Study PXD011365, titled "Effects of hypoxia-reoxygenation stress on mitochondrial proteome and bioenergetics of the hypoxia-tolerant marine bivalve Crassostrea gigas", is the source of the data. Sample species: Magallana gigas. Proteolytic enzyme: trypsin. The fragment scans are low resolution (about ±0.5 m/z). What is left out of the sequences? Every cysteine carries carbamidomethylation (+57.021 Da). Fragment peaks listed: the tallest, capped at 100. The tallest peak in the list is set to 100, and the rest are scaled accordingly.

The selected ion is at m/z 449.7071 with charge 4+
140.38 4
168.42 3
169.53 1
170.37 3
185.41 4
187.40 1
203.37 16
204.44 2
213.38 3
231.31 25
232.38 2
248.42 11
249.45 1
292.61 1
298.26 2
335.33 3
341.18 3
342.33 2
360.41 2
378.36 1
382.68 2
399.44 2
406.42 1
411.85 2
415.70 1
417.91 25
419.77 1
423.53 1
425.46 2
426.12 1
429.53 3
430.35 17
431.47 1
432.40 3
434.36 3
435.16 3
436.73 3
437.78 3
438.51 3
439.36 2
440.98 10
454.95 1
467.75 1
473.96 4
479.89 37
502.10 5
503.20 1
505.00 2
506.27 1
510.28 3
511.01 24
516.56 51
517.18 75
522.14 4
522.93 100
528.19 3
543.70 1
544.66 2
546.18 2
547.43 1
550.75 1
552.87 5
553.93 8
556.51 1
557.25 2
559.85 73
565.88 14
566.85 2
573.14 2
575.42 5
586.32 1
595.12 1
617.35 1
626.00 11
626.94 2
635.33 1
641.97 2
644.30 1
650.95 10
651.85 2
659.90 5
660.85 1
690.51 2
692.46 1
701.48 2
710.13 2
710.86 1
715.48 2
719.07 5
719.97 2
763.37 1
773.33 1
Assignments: 248.42 (y2 +TK), 511.01 (y8^2), 575.42 (y9^2 +E), 626.00 (y10^2 +T), 417.91 (y10^3), 719.07 (y12^2 +GE), 479.89 (y12^3), 522.93 (y13^3 +E), 565.88 (y14^3 +E), 546.18 (b5), 528.19 (b5-18), 231.31 (b2 or y2-17), 517.18 (b9^2 or b13^3)
Top hit: TEEGETEEKKEEETK 0.99
Modified residues: none | Molecular formula: C72H118N18O35 | Calculated mass: 1794.8007 Da | Observed mass: 1794.799 Da | Order not shown by the fragments: G4-E5, E8-E13, T14-K15